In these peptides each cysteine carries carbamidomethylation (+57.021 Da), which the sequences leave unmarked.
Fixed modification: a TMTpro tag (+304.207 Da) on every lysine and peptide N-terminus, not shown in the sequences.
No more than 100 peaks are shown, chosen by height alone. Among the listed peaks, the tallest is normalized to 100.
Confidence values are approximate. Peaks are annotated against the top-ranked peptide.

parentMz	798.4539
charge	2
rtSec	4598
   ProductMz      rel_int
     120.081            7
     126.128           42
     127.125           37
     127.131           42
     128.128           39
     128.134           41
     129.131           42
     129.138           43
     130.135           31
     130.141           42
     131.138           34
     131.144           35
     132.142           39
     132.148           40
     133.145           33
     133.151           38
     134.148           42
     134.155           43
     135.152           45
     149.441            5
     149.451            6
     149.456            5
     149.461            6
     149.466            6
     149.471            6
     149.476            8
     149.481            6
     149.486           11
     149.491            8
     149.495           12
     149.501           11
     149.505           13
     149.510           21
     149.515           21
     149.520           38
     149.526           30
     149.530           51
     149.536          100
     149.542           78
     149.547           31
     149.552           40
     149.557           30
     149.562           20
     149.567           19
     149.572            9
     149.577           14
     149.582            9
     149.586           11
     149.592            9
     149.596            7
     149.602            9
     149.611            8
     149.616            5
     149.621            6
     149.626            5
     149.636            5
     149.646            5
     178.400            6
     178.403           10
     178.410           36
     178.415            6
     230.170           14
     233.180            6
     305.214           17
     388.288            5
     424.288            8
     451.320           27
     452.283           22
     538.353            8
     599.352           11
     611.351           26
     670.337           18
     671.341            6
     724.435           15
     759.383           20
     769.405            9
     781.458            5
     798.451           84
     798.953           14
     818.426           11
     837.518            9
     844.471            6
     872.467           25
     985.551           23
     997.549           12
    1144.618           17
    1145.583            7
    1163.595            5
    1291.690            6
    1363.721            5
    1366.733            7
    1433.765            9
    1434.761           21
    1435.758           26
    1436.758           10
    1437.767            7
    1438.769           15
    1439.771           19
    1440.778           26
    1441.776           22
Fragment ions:
451.320 y1
611.351 y2
724.435 y3
837.518 y4
997.549 y5
1144.618 y6
452.283 b1
599.352 b2
759.383 b3
872.467 b4
985.551 b5
1145.583 b6
424.288 a1
844.471 a4
798.451 parent++
120.081 imm F
305.214 tag ion
126.128 reporter ion
127.125 reporter ion
127.131 reporter ion
128.128 reporter ion
128.134 reporter ion
129.131 reporter ion
129.138 reporter ion
130.135 reporter ion
130.141 reporter ion
131.138 reporter ion
131.144 reporter ion
132.142 reporter ion
132.148 reporter ion
133.145 reporter ion
133.151 reporter ion
134.148 reporter ion
134.155 reporter ion
135.152 reporter ion
798.953 parent++ M+1
Interpretation: FFCLLCK [0.99]
Mods: only the fixed ones
Formula: C62[13C]14H120N12[15N]4O16S2
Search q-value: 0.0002
Protein's organism: Homo sapiens
Observed mass: 1594.893 Da
Residues whose order the peaks leave open: none

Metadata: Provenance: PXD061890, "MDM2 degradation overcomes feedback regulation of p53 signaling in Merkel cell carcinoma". Source organism: Homo sapiens. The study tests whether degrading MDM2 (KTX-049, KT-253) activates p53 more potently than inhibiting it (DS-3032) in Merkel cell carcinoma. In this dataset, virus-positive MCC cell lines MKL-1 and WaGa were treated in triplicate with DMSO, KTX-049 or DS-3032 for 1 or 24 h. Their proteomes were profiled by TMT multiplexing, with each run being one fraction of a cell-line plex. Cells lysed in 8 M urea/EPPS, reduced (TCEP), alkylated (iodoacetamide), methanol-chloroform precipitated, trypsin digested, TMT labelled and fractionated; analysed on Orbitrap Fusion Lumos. Cleaved with trypsin. Data were collected with HCD fragmentation on Orbitrap Fusion Lumos.